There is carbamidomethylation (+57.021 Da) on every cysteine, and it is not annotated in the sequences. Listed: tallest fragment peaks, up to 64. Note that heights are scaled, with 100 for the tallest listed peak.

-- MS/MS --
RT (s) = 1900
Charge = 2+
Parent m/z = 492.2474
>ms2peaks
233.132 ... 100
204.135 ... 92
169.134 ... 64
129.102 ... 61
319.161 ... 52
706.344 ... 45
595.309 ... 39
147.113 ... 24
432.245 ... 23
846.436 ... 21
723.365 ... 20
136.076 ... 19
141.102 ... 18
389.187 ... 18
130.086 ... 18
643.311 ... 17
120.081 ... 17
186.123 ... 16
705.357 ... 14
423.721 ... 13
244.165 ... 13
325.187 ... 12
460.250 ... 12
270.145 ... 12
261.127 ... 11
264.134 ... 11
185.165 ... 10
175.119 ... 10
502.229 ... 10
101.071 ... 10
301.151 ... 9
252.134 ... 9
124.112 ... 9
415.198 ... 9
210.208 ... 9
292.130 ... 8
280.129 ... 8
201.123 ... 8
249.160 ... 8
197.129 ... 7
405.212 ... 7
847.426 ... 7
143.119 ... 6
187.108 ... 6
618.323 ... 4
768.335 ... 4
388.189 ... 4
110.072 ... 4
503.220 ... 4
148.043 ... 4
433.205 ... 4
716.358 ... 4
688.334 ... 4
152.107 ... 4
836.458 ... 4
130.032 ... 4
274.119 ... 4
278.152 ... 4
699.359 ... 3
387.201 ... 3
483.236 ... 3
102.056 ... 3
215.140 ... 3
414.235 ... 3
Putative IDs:
- M[Oxidation]IQYIDGK [firm]
Modified residues: oxidation on M1 | Formula: C43H70N10O14S | Precursor error: +0.9 ppm | Matched intensity: 65% | Protein: Phosphatase (CD630_25610, Q182P9) | Residues: 1-8 | Precursor neutral mass: 982.480 Da
Fragment assignments: Q immonium 101.071, y1-H2O 129.102, y1-NH3 130.086, Y immonium 136.076, y1 147.113, y2-H2O 186.123, y2-NH3 187.108, b2-CH4SO 197.129, y2 204.135, a2 233.132, b2 261.127, QY-CO internal 264.134, QY internal 292.130, y3-H2O 301.151, y3 319.161, b3-CH4SO 325.187, b3 389.187, IQY internal 405.212, y4-H2O 414.235, y4 432.245, parent-CH4SO^2 460.250, y5 595.309, y6-H2O 705.357, y6-NH3 706.344, b6-CH4SO 716.358, y6 723.365, y7 836.458

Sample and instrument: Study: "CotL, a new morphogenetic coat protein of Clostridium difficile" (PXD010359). Sample from Clostridioides difficile 630. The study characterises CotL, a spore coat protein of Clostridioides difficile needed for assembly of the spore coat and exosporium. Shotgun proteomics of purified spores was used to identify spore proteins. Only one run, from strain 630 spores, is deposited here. Sample details: strain: 630; material: spores; extract: total spore proteins, urea 8 M. Protein cleavage by trypsin. Tandem mass spectra were obtained on Q Exactive HF by means of HCD fragmentation.